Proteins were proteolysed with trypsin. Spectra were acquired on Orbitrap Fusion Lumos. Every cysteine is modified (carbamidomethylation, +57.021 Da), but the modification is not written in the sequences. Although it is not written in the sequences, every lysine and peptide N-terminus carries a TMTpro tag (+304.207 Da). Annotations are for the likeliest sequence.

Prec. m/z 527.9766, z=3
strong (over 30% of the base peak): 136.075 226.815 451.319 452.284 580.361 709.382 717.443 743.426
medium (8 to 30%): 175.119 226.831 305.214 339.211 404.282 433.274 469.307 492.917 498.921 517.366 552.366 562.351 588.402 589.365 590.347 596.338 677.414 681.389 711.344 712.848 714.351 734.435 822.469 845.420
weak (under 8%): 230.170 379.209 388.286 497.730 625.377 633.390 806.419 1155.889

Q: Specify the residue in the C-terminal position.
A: Lysine (K)

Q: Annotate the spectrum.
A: {"305.214": "tag ion", "339.211": "y3++", "404.282": "b1", "451.319": "y1", "517.366": "b2", "562.351": "y2-H2O", "580.361": "y2", "588.402": "b3", "677.414": "y3", "717.443": "b4", "734.435": "y4"}

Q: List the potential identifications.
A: VLAEMGPQ(deam)K
Reliability: 0.99

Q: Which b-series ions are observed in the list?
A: b1, b2, b3 and b4.

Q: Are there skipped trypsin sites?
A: It has none.